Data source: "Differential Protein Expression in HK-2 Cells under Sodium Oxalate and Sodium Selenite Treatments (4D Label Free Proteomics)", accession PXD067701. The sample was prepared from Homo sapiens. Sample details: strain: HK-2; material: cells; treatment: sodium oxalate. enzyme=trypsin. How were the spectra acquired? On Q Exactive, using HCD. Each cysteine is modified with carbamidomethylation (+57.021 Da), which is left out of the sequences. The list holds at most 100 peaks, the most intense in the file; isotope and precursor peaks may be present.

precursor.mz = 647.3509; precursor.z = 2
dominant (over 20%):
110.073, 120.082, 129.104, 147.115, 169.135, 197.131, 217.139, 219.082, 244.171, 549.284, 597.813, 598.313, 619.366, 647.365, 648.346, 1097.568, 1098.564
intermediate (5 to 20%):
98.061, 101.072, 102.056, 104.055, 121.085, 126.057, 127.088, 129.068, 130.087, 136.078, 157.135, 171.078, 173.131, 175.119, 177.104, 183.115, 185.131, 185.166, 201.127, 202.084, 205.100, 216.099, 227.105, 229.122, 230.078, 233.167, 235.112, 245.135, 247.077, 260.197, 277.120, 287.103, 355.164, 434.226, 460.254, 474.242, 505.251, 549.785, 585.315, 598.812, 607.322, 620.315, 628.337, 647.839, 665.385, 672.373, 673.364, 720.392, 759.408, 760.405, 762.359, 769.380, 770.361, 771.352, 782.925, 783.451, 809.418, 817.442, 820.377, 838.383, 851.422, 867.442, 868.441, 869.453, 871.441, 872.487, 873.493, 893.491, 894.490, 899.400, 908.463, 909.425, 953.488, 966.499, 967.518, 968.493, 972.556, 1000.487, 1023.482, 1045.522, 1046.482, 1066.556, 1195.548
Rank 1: VPPEEFSTFIK - high, 99%
Modifications: none | Elemental formula: C62H92N12O18 | Monoisotopic mass: 1292.6653 Da | Bond coverage: 5 of 10 | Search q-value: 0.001 | Protein's organism: Homo sapiens | Measured neutral mass: 1292.687 Da | Termini: one end was not made by the enzyme | Stretches of unproven order: E4-F9
Ions assigned: 147.115: y1; 260.197: y2; 1000.487: y8; 1097.568: y9; 549.284: y9²⁺; 597.813: y10²⁺; 197.131: b2; 129.104: y1-H2O; 130.087: y1-NH3; 169.135: a2; 102.056: imm(E); 120.082: imm(F); 121.085: imm(F) isotope; 549.785: y9²⁺ isotope; 598.313: y10²⁺ isotope; 598.812: y10²⁺ 2nd isotope; 1098.564: y9 isotope